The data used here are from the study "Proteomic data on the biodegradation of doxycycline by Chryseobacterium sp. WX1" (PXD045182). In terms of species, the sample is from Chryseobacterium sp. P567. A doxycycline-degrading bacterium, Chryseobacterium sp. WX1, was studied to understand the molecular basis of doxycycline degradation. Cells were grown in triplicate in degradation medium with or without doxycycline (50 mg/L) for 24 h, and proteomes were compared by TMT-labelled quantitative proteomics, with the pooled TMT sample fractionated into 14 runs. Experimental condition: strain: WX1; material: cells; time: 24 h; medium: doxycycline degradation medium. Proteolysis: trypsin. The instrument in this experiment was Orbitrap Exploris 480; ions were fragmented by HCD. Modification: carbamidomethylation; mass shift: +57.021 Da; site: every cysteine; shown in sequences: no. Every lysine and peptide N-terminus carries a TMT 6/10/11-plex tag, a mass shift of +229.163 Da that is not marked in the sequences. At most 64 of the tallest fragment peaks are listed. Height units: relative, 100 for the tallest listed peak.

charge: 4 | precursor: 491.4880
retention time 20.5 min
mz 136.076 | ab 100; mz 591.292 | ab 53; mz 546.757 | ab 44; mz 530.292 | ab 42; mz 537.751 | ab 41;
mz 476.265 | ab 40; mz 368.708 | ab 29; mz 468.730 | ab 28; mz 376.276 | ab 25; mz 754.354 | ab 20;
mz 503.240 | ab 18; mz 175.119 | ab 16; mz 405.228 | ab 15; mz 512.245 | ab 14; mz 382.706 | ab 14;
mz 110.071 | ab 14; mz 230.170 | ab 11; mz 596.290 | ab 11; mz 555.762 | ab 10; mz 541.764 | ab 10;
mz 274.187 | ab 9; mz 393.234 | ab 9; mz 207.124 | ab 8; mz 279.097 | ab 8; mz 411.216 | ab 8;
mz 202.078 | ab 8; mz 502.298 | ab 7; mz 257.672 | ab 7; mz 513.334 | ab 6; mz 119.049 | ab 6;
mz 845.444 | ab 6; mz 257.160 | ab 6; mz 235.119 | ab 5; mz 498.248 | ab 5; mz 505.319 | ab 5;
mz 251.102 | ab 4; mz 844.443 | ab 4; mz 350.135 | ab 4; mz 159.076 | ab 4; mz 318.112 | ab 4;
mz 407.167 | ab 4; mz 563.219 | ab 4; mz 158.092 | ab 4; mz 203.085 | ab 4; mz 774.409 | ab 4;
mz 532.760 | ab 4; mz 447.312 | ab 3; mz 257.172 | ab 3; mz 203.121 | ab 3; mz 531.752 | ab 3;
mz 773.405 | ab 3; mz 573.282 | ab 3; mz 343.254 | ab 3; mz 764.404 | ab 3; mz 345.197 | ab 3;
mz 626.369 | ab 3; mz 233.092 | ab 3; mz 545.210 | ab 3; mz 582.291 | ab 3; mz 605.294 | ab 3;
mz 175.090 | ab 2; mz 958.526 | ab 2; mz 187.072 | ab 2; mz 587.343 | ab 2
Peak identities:
y1 +R	175.119
y2 +V	274.187
y3 +M	405.228
y4 +A	476.265
y5 +D	591.292
y6 +Y	754.354
b1 +Y	393.234
b2 +H	530.292
b4 +PH	764.404
b4(2+)	382.706
b5(2+) +G	411.216
b6(2+) +D	468.730
b7(2+) +S	512.245
b8(2+) +S	555.762
b9(2+) +V	605.294
y1-NH3	158.092
y2-NH3	257.160
y5-H2O	573.282
b7-H2O(2+)	503.240
b8-H2O(2+)	546.757
b9-H2O(2+)	596.290
a2	502.298
int DA-CO	159.076
int AM-CO	175.090
int DA	187.072
int AM	203.085
int HP-CO	207.124
int HP	235.119
int YD-CO	251.102
int YD	279.097
int DAM	318.112
int YDA	350.135
int PHGD	407.167
immonium H	110.071
immonium Y	136.076
tag ion	230.170
Rank 1: YHPHGDSSVYDAMVR
Estimated confidence: 0.99
Alternative assignments: -
Monoisotopic mass: 1961.9257 Da
Cleavages seen: 13 of 14
Measured neutral mass: 1961.923 Da